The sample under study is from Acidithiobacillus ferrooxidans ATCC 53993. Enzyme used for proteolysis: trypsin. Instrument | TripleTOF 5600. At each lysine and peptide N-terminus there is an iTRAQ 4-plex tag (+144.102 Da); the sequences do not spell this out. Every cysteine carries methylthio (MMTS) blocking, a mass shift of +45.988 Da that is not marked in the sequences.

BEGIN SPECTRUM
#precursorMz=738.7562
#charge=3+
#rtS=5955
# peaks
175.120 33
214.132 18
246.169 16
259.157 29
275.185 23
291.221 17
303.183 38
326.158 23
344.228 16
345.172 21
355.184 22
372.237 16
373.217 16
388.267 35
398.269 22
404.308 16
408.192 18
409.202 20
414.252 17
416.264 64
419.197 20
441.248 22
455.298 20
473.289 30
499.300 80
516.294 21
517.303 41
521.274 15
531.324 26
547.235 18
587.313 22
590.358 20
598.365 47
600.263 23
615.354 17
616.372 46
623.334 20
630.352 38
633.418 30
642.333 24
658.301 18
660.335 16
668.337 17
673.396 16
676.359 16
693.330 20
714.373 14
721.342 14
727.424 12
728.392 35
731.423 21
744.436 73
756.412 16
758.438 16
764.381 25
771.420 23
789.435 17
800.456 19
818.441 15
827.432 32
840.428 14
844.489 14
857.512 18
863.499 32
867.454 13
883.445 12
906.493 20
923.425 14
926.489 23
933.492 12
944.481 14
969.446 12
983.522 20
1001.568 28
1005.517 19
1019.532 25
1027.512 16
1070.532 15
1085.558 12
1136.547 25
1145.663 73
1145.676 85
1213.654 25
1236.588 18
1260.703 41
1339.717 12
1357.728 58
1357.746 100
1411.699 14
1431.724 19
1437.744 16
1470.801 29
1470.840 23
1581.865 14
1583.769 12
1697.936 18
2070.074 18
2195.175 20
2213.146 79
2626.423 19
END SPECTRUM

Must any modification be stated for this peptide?
None to report.

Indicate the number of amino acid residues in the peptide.
19 residues long.

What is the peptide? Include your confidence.
GTLTVQLPDGGEKVVGVTR
Reliability: very high
Could also be: none

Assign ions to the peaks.
1357.746 -> y(12)+, 1145.676 -> y(10)+, 499.300 -> b(4)-H2O+, 744.436 -> b(6)+, 416.264 -> b(3)+, 598.365 -> b(5)-H2O+, 616.372 -> b(5)+, 1260.703 -> y(11)+, 517.303 -> b(4)+, 303.183 -> b(2)+, 388.267 -> a(3)+, 175.120 -> y(1)+, 531.324 -> y(5)+, 275.185 -> a(2)+, 1470.840 -> y(13)+, 1697.936 -> y(15)+, 857.512 -> b(7)+, 414.252 -> y(4)-H2O+, 1581.865 -> y(14)-NH3+, 727.424 -> b(6)-NH3+

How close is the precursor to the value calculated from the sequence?
The deviation from the calculated m/z of 738.7614 is -7.0 ppm.